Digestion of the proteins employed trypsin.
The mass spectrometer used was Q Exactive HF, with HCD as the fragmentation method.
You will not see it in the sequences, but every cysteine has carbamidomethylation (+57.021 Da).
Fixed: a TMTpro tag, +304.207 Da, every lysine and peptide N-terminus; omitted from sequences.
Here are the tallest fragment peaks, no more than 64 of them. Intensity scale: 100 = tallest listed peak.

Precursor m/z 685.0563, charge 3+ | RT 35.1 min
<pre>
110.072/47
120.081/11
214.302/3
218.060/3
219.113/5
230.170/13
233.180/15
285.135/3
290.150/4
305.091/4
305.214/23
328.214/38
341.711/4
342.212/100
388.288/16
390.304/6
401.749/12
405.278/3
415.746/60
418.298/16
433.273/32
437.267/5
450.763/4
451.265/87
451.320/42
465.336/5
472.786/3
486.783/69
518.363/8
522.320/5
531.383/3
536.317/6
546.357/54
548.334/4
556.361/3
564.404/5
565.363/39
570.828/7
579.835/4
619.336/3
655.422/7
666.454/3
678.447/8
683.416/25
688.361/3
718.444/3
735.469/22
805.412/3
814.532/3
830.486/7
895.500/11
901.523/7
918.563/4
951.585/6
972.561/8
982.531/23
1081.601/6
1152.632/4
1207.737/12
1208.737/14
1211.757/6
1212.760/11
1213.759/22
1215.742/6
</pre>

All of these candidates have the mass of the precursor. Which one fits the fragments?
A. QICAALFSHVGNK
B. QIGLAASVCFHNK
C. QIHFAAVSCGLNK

C.

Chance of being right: 99%
Ion assignments: immonium H at 110.072, immonium F at 120.081, int CG at 218.060, int FA at 219.113, int HF at 285.135, int FAA at 290.150, int SCG at 305.091, cleaved tag at 305.214, b3 2+ at 342.212, a1 at 405.278, b4 2+ at 415.746, b1 at 433.273, b5 2+ at 451.265, y1 at 451.320, b6 2+ at 486.783, a2 at 518.363, b7 2+ at 536.317, b2 at 546.357, y2-NH3 at 548.334, y2 at 565.363, b8-H2O 2+ at 570.828, b8 2+ at 579.835, a3 at 655.422, y3 at 678.447, b3 at 683.416, b10 2+ at 688.361, y4-NH3 at 718.444, y4 at 735.469, b4 at 830.486, y5 at 895.500, b5 at 901.523, b6 at 972.561, y6 at 982.531, y7 at 1081.601, y8 at 1152.632